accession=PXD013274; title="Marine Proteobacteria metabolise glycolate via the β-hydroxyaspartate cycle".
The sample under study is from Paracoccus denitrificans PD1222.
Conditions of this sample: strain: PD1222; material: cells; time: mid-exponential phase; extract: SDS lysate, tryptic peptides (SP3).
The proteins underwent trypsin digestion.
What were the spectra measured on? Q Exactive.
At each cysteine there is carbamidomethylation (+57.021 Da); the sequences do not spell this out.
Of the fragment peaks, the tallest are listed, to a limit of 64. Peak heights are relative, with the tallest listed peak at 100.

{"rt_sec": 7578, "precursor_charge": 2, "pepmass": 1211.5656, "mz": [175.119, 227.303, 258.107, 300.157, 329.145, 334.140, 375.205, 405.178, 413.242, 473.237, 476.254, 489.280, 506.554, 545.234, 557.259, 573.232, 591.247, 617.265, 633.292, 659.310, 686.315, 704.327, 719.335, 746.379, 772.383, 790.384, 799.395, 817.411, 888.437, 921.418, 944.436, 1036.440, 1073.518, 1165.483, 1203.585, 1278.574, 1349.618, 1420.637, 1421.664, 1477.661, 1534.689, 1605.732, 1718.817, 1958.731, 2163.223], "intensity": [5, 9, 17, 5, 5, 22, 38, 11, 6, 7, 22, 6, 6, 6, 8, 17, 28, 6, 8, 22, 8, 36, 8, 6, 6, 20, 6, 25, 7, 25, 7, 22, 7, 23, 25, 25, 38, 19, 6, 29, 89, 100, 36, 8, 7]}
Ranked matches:
- AGEFADLLAGGAALEDMAQDTPMK: 99%
Modifications: none
Molecular formula: C103H164N26O37S2
Mass error: -1.1 ppm
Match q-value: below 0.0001
Organism: Paracoccus denitrificans
Stretches of unproven order: A1-E3, A5-D6, Q19-D20, P22-K24
Marked peaks: 375.205: y3, 476.254: y4, 719.335: y6, 790.384: y7, 921.418: y8, 1036.440: y9, 1165.483: y10, 1278.574: y11, 1349.618: y12, 1420.637: y13, 1477.661: y14, 1534.689: y15, 1605.732: y16, 1718.817: y17, 258.107: b3, 405.178: b4, 591.247: b6, 704.327: b7, 817.411: b8, 888.437: b9, 1073.518: b12, 573.232: b6-18, 686.315: b7-18, 799.395: b8-18, 300.157: int(ADL), 334.140: int(GEF), 413.242: int(ADLL)